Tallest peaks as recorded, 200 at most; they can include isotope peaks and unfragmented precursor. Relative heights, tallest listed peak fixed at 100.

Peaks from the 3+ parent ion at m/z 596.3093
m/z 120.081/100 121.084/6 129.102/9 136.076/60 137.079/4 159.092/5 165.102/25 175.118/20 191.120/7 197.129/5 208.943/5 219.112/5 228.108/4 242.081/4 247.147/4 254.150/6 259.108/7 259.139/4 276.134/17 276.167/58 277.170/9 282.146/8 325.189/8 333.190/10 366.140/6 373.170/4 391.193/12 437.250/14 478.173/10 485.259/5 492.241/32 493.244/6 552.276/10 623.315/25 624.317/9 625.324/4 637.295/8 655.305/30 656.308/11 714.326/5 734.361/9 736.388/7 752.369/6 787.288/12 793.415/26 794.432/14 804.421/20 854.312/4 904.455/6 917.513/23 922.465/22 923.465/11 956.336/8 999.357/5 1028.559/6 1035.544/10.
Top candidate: GNGQAPGGLIEGIADYVR, probability 0.90
Calculated mass: 1785.9010 Da; Measured neutral mass: 1785.906 Da; Termini: one end was not made by the enzyme
Assigned peaks: 136.076 imm Y, 793.415 y7, 623.315 y5, 922.465 y8, 175.118 y1, 437.250 y3, 923.465 y8 iso1, 552.276 y4, 1035.544 y9, 734.361 b9-H2O, 624.317 y5 iso1, 325.189 PGGL internal, 736.388 y6, 752.369 b9, 904.455 y8-H2O, 625.324 y5 iso2, 137.079 imm Y iso1

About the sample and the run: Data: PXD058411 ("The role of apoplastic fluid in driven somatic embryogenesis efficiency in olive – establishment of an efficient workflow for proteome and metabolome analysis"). The sample is from Olea europaea subsp. europaea. Sample details: strain: cultivar Galega vulgar, embryogenic line; material: conditioned culture medium (secretome). Enzyme used for proteolysis: trypsin. Data acquired on Orbitrap Exploris 240.